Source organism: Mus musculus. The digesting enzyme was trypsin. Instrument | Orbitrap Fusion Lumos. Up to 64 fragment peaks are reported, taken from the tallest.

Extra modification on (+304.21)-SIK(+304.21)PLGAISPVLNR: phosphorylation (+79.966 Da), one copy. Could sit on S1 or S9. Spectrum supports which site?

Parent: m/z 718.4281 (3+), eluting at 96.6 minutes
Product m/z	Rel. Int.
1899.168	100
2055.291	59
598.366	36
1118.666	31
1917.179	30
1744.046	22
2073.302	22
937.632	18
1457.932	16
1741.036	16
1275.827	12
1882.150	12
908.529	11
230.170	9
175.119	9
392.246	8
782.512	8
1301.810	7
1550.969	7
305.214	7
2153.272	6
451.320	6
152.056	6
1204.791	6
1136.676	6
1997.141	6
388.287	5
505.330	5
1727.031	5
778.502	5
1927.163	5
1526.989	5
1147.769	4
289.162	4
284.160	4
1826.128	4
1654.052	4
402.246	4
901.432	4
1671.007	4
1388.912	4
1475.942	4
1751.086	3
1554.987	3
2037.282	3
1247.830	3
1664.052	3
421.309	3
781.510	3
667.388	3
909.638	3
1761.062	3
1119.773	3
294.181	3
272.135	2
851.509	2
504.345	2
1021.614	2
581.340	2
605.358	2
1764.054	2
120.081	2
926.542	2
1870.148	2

The site of modification is S9; the peptide is (+304.21)-SIK(+304.21)PLGAIS(+79.97)PVLNR. Checked against b1 at 392.246, b3 at 937.632 and b7 at 1275.827: S9 fits, no fit for S1.

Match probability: 0.99
Ions assigned: y1 = 175.119; y2 = 289.162; y3 = 402.246; y5 = 598.366; b1 = 392.246; b2 = 505.330; b3 = 937.632; b5 = 1147.769; b6 = 1204.791; b7 = 1275.827; b8 = 1388.912; y2-NH3 = 272.135; y5-NH3 = 581.340; y6-H3PO4 = 667.388; y8-H3PO4 = 851.509; y9-H3PO4 = 908.529; y10-H3PO4 = 1021.614; y11-H3PO4 = 1118.666; y12-H3PO4 = 1550.969; y13-H3PO4 = 1664.052; b9-H3PO4 = 1457.932; b10-H3PO4 = 1554.987; b11-H3PO4 = 1654.052; a3 = 909.638; a5 = 1119.773; a7 = 1247.830; prec = 2153.272; whole tag = 305.214